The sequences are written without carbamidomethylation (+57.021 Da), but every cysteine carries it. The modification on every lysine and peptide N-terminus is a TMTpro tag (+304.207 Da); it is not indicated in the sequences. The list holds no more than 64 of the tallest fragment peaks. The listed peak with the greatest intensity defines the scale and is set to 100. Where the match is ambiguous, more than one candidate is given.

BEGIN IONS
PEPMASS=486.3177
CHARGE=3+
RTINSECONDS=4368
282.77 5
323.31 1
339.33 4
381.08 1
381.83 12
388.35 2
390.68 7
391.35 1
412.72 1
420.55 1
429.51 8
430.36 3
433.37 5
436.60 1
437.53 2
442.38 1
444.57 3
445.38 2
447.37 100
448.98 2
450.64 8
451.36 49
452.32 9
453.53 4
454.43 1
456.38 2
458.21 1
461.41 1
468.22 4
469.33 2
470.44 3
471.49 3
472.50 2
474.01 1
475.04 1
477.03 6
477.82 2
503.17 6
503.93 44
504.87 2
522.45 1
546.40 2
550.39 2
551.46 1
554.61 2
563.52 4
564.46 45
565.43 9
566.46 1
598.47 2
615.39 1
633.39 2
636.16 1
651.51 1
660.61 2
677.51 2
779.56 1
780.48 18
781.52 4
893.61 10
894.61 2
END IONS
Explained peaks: y2²⁺ at 282.77, y1-H2O at 433.37, y1 at 451.36, y2-H2O at 546.40, y2 at 564.46, b5 at 893.61, b5 13C at 894.61
ID: FLINTIK - 45%; else FLINTLK - 45%; else AGISFIIK - 5%
Measured neutral mass: 1455.931 Da

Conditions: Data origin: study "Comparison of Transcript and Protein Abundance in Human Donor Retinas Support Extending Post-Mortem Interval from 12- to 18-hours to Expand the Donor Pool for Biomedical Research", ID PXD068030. The material is from Homo sapiens. The sample: material: retina (macular punch inferior to fovea); mixed in multiplex: post-mortem interval 12 h and 18 h, 7 donors; fraction: high pH fraction 40% acetonitrile. Proteins were subjected to digestion with trypsin. Run on Orbitrap Eclipse, fragmented with CID. Fragment tolerance: 0.5 m/z.